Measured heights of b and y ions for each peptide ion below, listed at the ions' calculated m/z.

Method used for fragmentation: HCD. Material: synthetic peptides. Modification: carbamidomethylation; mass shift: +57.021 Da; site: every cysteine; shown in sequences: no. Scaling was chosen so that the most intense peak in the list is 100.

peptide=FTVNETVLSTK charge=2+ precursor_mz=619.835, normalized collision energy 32
147.11 42 y1
248.16 24 y2
249.12 88 b2
335.19 48 y3
448.28 29 y4
462.23 10 b4
495.78 3 y9²⁺
546.30 17 y10²⁺
547.34 20 y5
591.28 6 b5
648.39 32 y6
891.48 85 y8
990.55 100 y9
1091.59 24 y10

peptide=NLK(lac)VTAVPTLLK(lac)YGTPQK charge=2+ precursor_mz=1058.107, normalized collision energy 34
147.11 9 y1
228.13 9 b2
275.17 4 y2
372.22 31 y3
428.25 100 b3
473.27 9 y4
527.32 10 b4
530.29 13 y5
628.37 4 b5
693.36 22 y6
699.40 8 b6
798.47 4 b7
893.47 14 y7
1006.56 7 y8
1119.64 4 y9
1220.69 3 y10
1317.74 70 y11
1416.81 12 y12
1487.85 6 y13
1588.89 18 y14
1687.96 7 y15

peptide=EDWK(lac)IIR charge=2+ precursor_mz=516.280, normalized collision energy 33
175.12 51 y1
245.08 5 b2
288.20 55 y2
301.21 5 y4²⁺
394.24 11 y5²⁺
401.29 100 y3
431.16 1 b3
601.40 85 y4
631.27 2 b4
787.48 44 y5
902.51 12 y6

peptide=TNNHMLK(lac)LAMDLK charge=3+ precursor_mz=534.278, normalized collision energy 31
216.10 7 b2
234.10 1 b4²⁺
260.20 59 y2
299.62 3 b5²⁺
345.70 1 y6²⁺
356.17 1 b6²⁺
375.22 29 y3
445.75 4 y7²⁺
456.22 27 b7²⁺
467.20 9 b4
506.26 32 y4
512.77 5 b8²⁺
548.28 6 b9²⁺
577.30 100 y5
598.24 27 b5
636.35 4 y10²⁺
690.39 50 y6
711.32 36 b6
750.39 2 y12²⁺
890.50 17 y7
911.44 16 b7
1003.59 5 y8
1024.52 2 b8
1134.63 1 y9

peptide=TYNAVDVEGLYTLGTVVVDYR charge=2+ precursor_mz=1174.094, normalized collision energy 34
175.12 58 y1
265.12 20 b2
338.18 100 y2
379.16 17 b3
450.20 25 b4
453.21 9 y3
552.28 15 y4
651.35 15 y5
664.29 8 b6
908.48 21 y8
1021.57 16 y9
1122.62 21 y10
1285.68 30 y11
1455.78 27 y13
1584.83 17 y14
1798.92 18 y16

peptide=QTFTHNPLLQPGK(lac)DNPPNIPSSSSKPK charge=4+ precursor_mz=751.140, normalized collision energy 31
147.11 48 y1
230.11 7 b2
230.15 4 y4²⁺
244.17 36 y2
365.17 11 b6²⁺
372.26 2 y3
409.22 33 y8²⁺
413.70 6 b7²⁺
571.31 14 y11²⁺
590.81 4 b10²⁺
607.98 4 y17³⁺
619.84 27 y12²⁺
633.36 4 y6
639.34 8 b11²⁺
653.33 4 b17³⁺
667.85 7 b12²⁺
691.34 3 b18³⁺
720.39 14 y7
729.33 41 b6
817.44 87 y8
825.42 1 b14²⁺
826.38 16 b7
862.94 4 y16²⁺
877.43 4 b24³⁺
882.44 11 b15²⁺
911.47 100 y17²⁺
930.53 7 y9
939.47 17 b8
975.50 8 y18²⁺
979.49 3 b17²⁺
1032.04 4 y19²⁺
1044.57 8 y10
1052.55 23 b9
1141.58 1 b20²⁺
1141.62 25 y11
1180.61 17 b10
1238.67 10 y12
1352.72 2 y13
1467.74 2 y14

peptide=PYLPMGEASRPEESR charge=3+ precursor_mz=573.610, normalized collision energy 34
175.12 9 y1
261.12 41 b2
262.15 16 y2
374.21 6 b3
391.19 2 y3
466.23 3 y8²⁺
471.26 1 b4
530.75 1 y9²⁺
559.27 6 y10²⁺
617.29 4 y5
624.79 7 y11²⁺
673.31 100 y12²⁺
729.34 2 b13²⁺
729.85 35 y13²⁺
811.39 19 y14²⁺
860.42 1 y7
1117.52 1 y10
1199.59 1 b11
1248.56 1 y11
1345.62 1 y12

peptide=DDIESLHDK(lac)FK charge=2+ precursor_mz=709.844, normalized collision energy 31
147.11 100 y1
231.06 12 b2
344.15 21 b3
373.70 17 y5²⁺
430.24 6 y6²⁺
473.75 11 y7²⁺
494.30 30 y3
560.22 15 b5
594.82 7 y9²⁺
609.32 22 y4
652.33 9 y10²⁺
746.38 18 y5
810.36 3 b7
859.47 4 y6
946.50 20 y7
1075.54 27 y8
1125.51 17 b9
1188.63 3 y9

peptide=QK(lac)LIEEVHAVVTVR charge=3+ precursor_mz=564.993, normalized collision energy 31
175.12 59 y1
274.19 1 y2
287.19 3 y5²⁺
329.18 30 b2
375.24 22 y3
391.24 94 y7²⁺
440.77 43 y8²⁺
442.27 8 b3
474.30 46 y4
505.29 23 y9²⁺
525.28 1 b8²⁺
560.80 33 b9²⁺
569.81 61 y10²⁺
573.37 58 y5
626.36 97 y11²⁺
644.41 100 y6
682.90 68 y12²⁺
781.47 66 y7
782.96 2 y13²⁺
813.44 5 b6
880.54 23 y8
912.50 6 b7
1009.58 12 y9
1049.56 1 b8
1120.60 1 b9
1138.62 19 y10
1251.71 2 y11
1364.79 1 y12

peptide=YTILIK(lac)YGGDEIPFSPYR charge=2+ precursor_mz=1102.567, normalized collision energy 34
175.12 10 y1
265.12 18 b2
378.20 29 b3
435.24 24 y3
491.29 22 b4
522.27 13 y4
604.37 5 b5
669.34 4 y5
766.39 100 y6
804.49 3 b6
879.47 15 y7
1008.51 26 y8
1123.54 7 y9
1180.56 20 y10
1237.58 93 y11
1400.65 87 y12
1600.76 64 y13
1713.85 27 y14
1826.93 7 y15

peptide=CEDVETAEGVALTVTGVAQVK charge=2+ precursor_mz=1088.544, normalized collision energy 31
147.11 38 y1
246.18 9 y2
290.08 29 b2
374.24 25 y3
405.11 100 b3
445.28 45 y4
504.18 24 b4
544.35 9 y5
593.36 16 y12²⁺
601.37 15 y6
633.22 31 b5
686.40 7 y14²⁺
702.41 83 y7
734.27 24 b6
801.48 17 y8
805.30 13 b7
902.53 99 y9
934.35 17 b8
1015.61 60 y10
1086.65 69 y11
1161.47 11 b11
1185.72 4 y12
1242.74 47 y13
1371.78 27 y14
1442.82 34 y15
1474.67 4 b14
1543.87 15 y16
1672.91 12 y17